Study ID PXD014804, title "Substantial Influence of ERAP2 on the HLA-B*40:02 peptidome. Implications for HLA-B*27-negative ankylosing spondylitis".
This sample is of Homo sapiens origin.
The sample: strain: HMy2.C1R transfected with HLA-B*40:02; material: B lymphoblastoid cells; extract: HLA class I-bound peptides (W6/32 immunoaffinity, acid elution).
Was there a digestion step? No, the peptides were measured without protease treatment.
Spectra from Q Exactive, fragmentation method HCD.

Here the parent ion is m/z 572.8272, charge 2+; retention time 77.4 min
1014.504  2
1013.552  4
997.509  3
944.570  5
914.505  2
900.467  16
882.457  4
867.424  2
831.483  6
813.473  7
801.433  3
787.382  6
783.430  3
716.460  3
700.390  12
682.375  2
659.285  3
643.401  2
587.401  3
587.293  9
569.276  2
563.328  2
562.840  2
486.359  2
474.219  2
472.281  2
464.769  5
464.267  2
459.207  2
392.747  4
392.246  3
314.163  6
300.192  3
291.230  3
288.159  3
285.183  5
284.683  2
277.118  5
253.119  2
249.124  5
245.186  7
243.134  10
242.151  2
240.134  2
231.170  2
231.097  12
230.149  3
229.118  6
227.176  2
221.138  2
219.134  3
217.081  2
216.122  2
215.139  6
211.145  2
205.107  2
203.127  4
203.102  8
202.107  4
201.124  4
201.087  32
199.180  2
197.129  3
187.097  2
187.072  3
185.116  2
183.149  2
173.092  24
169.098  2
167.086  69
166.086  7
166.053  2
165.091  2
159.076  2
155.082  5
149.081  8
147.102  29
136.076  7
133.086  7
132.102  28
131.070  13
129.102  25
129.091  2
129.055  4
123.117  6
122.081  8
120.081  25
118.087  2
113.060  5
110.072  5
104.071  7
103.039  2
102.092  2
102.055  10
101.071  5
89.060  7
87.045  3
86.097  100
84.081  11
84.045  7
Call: AELDETKIIL - secure, 99%
Calculated monoisotopic mass: 1143.6387 Da; Error: +1.0 ppm; Cleavages seen: 7 of 9
Annotation: [(86.10, "imm L/I"), (201.09, "b2"), (132.10, "y1"), (173.09, "a2"), (900.47, "b8"), (84.08, "imm K-NH3"), (102.06, "imm E"), (84.05, "imm E-H2O"), (813.47, "y7-H2O"), (245.19, "y2"), (787.38, "b7"), (831.48, "y7"), (944.57, "y8"), (1013.55, "b9"), (882.46, "b8-H2O"), (659.29, "b6"), (716.46, "y6"), (474.22, "int. DETK"), (459.21, "int. LDET"), (227.18, "y2-H2O")]